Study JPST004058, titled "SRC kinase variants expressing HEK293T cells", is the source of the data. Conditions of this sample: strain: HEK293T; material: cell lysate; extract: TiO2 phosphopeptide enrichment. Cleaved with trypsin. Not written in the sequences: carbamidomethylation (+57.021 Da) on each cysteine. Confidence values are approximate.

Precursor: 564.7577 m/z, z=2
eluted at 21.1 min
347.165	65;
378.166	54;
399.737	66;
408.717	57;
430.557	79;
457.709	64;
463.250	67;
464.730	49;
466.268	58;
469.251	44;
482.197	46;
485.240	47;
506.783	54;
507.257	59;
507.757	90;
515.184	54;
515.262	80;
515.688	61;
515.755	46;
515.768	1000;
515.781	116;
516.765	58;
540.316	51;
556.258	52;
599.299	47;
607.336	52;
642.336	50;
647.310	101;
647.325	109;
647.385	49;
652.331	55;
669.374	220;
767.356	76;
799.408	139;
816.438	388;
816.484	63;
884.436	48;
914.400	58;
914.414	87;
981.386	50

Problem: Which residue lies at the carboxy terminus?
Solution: That is lysine (K).

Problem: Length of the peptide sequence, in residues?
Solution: 9 residues in total.

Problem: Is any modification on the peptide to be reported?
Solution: Modified: yes (phosphorylation on S7).

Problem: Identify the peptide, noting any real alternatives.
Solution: {"DVFERPS(ph)AK": "very high, 99%"}

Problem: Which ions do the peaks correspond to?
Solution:
mz,ion
408.717,y7-H3PO4^2
457.709,y7^2
482.197,y4
515.768,parent-H3PO4^2
540.316,y5-H3PO4
647.310,b5
669.374,y6-H3PO4
767.356,y6
816.438,y7-H3PO4
884.436,b8-H3PO4
914.414,y7

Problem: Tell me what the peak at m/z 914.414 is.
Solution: The signal at m/z 914.414 corresponds to y7, namely the last 7 residues (FERPSAK), charge 1+.